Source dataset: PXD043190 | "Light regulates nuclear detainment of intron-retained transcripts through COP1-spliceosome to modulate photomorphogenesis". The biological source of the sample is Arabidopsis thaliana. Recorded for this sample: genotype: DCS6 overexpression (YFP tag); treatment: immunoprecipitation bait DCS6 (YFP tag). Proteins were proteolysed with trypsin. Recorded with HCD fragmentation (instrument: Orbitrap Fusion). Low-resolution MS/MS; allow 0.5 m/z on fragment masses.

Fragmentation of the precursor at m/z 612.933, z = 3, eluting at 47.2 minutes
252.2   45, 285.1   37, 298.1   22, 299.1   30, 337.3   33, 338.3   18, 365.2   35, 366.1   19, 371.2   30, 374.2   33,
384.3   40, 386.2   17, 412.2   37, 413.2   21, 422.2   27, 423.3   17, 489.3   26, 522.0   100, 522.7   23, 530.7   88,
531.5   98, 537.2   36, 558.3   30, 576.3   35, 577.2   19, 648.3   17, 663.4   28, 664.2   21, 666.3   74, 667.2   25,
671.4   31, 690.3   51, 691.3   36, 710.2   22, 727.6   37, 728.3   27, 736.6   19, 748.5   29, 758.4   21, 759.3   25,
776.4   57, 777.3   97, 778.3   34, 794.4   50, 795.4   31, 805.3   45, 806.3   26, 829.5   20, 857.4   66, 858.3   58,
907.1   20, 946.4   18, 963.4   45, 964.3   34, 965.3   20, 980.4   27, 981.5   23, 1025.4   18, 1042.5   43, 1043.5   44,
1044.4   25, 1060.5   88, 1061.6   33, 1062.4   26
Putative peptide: FHTGDIGEWQEDGSMK
Probability: 0.99
Mods: none
Molecular formula: C79H113N21O28S
Theoretical neutral mass: 1835.7785 Da
Intensity explained: 32%
Bonds covered: 11 of 15
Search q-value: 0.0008
Peptide ends: one end was not made by the enzyme
Stretches of unproven order: F1-H2, G4-D5, S14-K16
Peak labels:
285.1	b2
365.2	y3
386.2	b3
422.2	y4
537.2	y5
558.3	b5
648.3	y6-H2O
666.3	y6
667.2	y6 13C
671.4	b6
710.2	b7-H2O
728.3	b7
777.3	y14++ or y7-NH3
794.4	y7
795.4	y7 13C
857.4	b8
980.4	y8
1025.4	b9-H2O
1043.5	b9
1044.4	b9 13C